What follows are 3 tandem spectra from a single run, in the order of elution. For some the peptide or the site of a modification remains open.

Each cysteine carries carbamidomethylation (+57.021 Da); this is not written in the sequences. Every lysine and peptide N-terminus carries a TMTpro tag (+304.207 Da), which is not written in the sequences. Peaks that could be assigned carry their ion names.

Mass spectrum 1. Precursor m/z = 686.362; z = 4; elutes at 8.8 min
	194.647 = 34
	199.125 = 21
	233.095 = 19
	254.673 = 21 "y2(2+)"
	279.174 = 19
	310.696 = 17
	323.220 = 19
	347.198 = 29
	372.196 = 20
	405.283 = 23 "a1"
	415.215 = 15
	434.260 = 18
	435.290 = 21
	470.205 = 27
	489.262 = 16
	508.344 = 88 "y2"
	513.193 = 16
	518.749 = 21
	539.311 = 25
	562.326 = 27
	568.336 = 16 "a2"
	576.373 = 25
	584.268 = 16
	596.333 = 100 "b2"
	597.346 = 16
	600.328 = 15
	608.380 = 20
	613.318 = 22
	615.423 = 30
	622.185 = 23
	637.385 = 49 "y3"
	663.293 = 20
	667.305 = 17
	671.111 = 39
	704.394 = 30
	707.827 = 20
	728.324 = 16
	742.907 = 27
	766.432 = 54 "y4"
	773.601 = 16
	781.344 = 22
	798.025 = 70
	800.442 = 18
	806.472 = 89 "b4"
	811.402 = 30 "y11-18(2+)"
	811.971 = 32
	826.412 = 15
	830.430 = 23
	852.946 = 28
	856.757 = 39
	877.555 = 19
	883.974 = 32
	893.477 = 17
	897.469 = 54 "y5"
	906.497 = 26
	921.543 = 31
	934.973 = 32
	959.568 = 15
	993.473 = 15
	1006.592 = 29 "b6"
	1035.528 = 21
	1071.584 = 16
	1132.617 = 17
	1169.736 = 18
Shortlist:
#1 QYPLVTPN[Deamidated]EERNVMEEGK [40%]
#2 QYPLVTPNEERN[Deamidated]VMEEGK [35%]

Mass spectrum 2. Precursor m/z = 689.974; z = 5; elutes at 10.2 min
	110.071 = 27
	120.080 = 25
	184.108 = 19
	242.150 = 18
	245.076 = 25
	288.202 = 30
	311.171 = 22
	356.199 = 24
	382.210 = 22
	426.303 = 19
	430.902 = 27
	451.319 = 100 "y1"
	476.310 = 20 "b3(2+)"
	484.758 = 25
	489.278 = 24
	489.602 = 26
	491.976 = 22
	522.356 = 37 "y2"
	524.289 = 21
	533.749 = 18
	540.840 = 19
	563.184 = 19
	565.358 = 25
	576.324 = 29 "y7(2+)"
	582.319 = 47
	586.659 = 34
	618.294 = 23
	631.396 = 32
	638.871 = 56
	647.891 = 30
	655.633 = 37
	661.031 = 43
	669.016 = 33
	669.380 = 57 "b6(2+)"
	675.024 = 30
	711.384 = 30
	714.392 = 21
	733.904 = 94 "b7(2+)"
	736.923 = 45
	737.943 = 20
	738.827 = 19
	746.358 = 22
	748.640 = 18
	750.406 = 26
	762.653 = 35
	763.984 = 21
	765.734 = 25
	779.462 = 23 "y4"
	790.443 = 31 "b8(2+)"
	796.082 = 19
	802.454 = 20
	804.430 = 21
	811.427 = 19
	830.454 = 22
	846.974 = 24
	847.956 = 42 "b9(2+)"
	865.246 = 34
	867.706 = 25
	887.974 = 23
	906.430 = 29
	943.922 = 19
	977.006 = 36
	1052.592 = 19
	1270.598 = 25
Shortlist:
#1 VKDQEEELDEQAGTIQMLEQAK as its M+1 isotope [90%]
Formula: C129[13C]21H249N31[15N]6O51S; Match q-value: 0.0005

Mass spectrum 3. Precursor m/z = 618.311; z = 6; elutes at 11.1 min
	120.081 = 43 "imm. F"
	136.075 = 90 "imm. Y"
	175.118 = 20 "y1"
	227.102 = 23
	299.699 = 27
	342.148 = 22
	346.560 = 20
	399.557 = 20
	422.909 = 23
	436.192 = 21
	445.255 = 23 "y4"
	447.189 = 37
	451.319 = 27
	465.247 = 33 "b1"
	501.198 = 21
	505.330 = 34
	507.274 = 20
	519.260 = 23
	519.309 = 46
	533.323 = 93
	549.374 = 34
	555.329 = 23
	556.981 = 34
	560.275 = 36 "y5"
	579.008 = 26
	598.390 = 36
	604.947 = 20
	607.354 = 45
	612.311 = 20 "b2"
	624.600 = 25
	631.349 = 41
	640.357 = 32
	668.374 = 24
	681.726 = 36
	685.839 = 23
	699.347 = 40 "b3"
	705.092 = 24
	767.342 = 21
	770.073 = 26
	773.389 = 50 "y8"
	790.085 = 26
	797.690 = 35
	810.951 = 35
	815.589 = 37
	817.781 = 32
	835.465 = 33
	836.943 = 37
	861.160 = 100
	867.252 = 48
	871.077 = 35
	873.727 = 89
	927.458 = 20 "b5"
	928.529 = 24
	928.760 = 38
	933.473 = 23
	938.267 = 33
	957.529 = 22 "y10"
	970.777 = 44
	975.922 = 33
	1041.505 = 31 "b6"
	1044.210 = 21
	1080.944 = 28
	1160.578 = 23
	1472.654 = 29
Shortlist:
#1 CFSIDNPGYEPEVVAVHPGGDTVAIGGVDGNVR as its M+3 isotope [90%]
Formula: C155[13C]7H250N42[15N]2O53S; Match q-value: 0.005

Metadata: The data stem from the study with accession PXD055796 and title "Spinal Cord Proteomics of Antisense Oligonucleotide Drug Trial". The sample originates from Homo sapiens. Sample conditions: run type: fraction series; material: spinal cord tissue; extract: high-pH reversed-phase peptide fraction; fraction: 62. The protease used was trypsin. Mass spectrometer Orbitrap Astral, fragmentation HCD.